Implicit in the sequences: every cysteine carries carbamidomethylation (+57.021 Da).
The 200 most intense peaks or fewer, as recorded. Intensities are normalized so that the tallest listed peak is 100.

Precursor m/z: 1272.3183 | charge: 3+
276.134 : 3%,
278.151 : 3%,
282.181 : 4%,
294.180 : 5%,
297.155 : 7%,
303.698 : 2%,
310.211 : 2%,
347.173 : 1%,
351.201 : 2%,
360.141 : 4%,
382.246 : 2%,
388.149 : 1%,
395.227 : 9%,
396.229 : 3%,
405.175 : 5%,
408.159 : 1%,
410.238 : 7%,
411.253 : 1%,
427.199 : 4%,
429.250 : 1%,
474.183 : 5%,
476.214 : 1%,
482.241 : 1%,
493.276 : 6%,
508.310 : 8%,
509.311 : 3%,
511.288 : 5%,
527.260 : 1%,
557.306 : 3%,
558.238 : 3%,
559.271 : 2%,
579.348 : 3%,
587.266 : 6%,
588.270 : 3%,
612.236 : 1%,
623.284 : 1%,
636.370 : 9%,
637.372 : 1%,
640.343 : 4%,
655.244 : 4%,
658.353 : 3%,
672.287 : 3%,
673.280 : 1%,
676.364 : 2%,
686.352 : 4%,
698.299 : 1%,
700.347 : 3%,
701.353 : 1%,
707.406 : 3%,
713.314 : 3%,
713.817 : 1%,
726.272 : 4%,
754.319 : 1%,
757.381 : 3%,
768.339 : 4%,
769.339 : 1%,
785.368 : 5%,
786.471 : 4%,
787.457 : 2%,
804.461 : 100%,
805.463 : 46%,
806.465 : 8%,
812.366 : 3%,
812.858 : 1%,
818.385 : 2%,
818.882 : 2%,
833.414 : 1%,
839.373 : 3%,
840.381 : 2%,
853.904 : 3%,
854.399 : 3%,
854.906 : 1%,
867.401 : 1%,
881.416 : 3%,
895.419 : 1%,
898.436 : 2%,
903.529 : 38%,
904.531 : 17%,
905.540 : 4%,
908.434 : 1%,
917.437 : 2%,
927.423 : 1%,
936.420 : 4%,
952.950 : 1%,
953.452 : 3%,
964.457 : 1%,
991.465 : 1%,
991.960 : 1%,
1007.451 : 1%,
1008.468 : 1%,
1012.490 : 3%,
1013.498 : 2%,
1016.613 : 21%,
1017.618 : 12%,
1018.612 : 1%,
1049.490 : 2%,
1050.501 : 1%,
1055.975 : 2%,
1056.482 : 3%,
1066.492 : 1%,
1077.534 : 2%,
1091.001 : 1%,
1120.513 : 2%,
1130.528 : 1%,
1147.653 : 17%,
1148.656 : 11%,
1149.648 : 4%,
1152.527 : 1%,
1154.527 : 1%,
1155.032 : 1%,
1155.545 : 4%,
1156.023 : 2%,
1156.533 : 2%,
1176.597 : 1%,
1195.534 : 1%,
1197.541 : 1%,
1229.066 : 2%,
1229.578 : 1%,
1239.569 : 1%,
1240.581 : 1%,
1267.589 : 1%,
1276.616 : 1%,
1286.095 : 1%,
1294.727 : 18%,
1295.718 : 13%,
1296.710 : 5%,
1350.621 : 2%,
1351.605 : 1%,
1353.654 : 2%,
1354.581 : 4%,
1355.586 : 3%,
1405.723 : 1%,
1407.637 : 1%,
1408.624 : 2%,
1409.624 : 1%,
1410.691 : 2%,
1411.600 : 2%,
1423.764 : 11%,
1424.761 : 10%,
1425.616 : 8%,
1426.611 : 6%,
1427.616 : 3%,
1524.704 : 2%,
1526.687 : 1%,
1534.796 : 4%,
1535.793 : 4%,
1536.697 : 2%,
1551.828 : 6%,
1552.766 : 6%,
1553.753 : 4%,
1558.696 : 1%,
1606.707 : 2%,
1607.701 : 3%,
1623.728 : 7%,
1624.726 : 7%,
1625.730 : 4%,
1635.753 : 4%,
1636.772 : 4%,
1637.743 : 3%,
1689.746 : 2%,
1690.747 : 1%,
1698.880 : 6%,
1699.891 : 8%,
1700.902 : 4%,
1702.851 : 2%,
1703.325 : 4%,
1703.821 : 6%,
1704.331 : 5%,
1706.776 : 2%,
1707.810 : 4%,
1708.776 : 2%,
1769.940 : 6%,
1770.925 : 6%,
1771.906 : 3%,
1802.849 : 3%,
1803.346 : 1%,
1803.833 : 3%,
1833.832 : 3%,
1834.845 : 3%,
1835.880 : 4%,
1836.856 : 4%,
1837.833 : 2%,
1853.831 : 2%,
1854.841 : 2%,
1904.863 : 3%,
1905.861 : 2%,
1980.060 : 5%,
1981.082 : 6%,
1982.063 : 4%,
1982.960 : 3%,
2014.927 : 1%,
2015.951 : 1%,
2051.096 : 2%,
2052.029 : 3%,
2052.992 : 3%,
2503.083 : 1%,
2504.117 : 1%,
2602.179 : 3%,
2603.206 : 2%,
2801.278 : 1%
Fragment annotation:
- y2, 294.180
- b3, 310.211
- y3, 395.227
- y3 iso1, 396.229
- b4, 411.253
- b5, 508.310
- b5 iso1, 509.311
- b8-NH3, 867.401
- y13-H2O, 1405.723
- y15, 1698.880
- y15 iso1, 1699.891
- y15 iso2, 1700.902
- y32++, 1702.851
- b18, 1835.880
- y18, 1980.060
- y19, 2051.096
Suggested sequence: VLPTPMMNIINGGSHSDAPIAFQEFM(ox)IVPAGAPTFK, toss-up, 55% or other, toss-up, 45%

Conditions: This one is from Streptococcus mutans serotype C. Experimental condition: material: cytoplasmic membrane; medium: Terleckyj defined medium; genotype: srtA deletion. For digestion, trypsin was used. MS/MS acquired on Q Exactive HF.